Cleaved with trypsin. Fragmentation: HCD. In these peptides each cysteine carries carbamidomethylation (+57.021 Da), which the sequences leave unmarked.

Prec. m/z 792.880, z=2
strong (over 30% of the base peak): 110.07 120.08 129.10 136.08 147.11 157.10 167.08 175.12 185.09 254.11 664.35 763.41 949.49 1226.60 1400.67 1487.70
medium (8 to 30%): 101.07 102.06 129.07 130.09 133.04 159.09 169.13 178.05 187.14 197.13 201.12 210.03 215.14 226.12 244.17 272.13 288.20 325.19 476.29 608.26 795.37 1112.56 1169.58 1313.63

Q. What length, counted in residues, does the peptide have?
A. Number of residues: 15.

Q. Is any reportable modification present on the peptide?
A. No, none.

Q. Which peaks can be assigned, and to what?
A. {"175.12": "y1", "288.20": "y2", "476.29": "y4", "664.35": "y6", "763.41": "y7", "949.49": "y8", "1112.56": "y9", "1169.58": "y10", "1226.60": "y11", "1313.63": "y12", "1400.67": "y13", "1487.70": "y14", "185.09": "b2", "272.13": "b3", "167.08": "b2-H2O", "254.11": "b3-H2O", "157.10": "a2", "187.14": "int(TI-CO)", "197.13": "int(TI-H2O)", "215.14": "int(TI)", "136.08": "Imm-Y", "159.09": "Imm-W"}

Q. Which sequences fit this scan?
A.
#1 PSSSGGYWVGMSTIR (0.99)

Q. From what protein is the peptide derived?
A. Adipocyte plasma membrane-associated protein (APMAP, Q9HDC9), residues 310 to 324.

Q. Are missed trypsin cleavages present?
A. Missed cleavages: none.

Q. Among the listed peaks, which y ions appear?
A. y1, y2, y4, y6, y7, y8, y9, y10, y11, y12, y13 and y14.

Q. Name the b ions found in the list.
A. b2 and b3.